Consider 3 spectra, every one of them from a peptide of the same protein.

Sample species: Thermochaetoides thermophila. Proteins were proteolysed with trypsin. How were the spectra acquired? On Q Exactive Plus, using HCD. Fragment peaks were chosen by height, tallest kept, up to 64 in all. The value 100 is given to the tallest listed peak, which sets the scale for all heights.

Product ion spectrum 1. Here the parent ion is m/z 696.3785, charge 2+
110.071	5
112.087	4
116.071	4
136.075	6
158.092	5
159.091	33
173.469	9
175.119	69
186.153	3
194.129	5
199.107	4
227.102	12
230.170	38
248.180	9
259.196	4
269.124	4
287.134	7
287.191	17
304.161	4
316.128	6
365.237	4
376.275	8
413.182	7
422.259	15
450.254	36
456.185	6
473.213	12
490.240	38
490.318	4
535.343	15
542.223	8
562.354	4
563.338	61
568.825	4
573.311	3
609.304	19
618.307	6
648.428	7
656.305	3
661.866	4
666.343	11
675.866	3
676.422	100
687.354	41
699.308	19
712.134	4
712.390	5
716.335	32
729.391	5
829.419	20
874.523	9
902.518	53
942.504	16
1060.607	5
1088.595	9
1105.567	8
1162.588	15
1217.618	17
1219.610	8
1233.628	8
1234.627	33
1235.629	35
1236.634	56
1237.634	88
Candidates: {"[TMT6plex]-GYILPEWER": "secure, 99%"}
What each peak is: 175.119 y1+ | 304.161 y2+ | 490.240 y3+ | 716.335 y5+ | 829.419 y6+ | 942.504 y7+ | 1105.567 y8+ | 287.191 b1+ | 450.254 b2+ | 563.338 b3+ | 676.422 b4+ | 902.518 b6+ | 1088.595 b7+ | 158.092 y1-NH3+ | 287.134 y2-NH3+ | 473.213 y3-NH3+ | 699.308 y5-NH3+ | 259.196 a1+ | 422.259 a2+ | 535.343 a3+ | 648.428 a4+ | 874.523 a6+ | 1060.607 a7+ | 199.107 internal PE-CO | 227.102 internal PE | 316.128 internal EW | 413.182 internal PEW | 542.223 internal PEWE | 112.087 imm(R-NH3) | 136.075 imm(Y) | 159.091 imm(W) | 230.170 whole tag

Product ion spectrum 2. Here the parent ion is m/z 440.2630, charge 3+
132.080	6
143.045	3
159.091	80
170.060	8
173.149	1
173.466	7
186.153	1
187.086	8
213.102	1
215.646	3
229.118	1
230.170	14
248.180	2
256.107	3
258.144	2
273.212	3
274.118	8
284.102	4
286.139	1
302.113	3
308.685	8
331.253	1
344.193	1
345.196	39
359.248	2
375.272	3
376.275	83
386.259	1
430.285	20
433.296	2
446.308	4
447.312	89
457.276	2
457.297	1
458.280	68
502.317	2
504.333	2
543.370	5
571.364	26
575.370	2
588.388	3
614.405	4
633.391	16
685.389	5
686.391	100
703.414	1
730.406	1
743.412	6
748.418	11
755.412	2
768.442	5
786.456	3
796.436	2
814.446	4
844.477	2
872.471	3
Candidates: {"[TMT6plex]-DIIDWAK[TMT6plex]": "secure, 99%"}
What each peak is: 376.275 y1+ | 447.312 y2+ | 633.391 y3+ | 748.418 y4+ | 345.196 b1+ | 458.280 b2+ | 571.364 b3+ | 686.391 b4+ | 872.471 b5+ | 359.248 y1-NH3+ | 215.646 y2-NH3++ | 308.685 y3-NH3++ | 730.406 y4-H2O+ | 844.477 y5-NH3+ | 430.285 a2+ | 543.370 a3+ | 229.118 internal ID | 274.118 internal DW-CO | 302.113 internal DW | 159.091 imm(W) | 230.170 whole tag

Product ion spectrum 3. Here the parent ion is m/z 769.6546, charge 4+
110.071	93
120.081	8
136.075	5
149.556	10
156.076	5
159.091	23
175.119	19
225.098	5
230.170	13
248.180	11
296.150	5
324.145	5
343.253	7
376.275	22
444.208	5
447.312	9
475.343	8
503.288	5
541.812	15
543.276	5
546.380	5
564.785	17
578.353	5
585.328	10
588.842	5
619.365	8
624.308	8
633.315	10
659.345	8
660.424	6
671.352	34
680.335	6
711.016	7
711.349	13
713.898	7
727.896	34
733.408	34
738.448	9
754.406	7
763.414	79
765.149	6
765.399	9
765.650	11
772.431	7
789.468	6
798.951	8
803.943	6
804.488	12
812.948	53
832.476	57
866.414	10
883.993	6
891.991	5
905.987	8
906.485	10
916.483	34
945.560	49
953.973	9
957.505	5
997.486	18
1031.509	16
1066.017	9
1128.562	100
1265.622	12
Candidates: {"[TMT6plex]-LFEGGVLHSGDLAVWHPDGSIQIQDR": "probable, 90%"}
What each peak is: 175.119 y1+ | 659.345 y5+ | 772.431 y6+ | 916.483 y8+ | 1031.509 y9+ | 1128.562 y10+ | 564.785 y10++ | 1265.622 y11+ | 633.315 y11++ | 953.973 y17++ | 997.486 y18++ | 1066.017 y19++ | 711.016 y19+++ | 343.253 b1+ | 619.365 b3+ | 733.408 b5+ | 832.476 b6+ | 945.560 b7+ | 541.812 b8++ | 585.328 b9++ | 671.352 b11++ | 727.896 b12++ | 763.414 b13++ | 812.948 b14++ | 905.987 b15++ | 624.308 y11-H2O++ | 803.943 b14-H2O++ | 765.149 precursor-H2O++++ | 765.399 precursor-NH3++++ | 225.098 internal HS | 296.150 internal WH-CO | 324.145 internal WH | 110.071 imm(H) | 120.081 imm(F) | 159.091 imm(W) | 230.170 whole tag | 711.349 y19+++ isotope | 765.650 precursor-NH3++++ isotope | 906.485 b15++ isotope

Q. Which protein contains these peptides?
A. Uncharacterized protein (CTHT_0070380, G0SHK7, Chaetomium thermophilum).

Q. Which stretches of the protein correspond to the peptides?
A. GYILPEWER (364-372), LFEGGVLHSGDLAVWHPDGSIQIQDR (441-466), DIIDWAK (528-534).

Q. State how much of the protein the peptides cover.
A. They cover 7% of the protein, 42 of its 582 residues.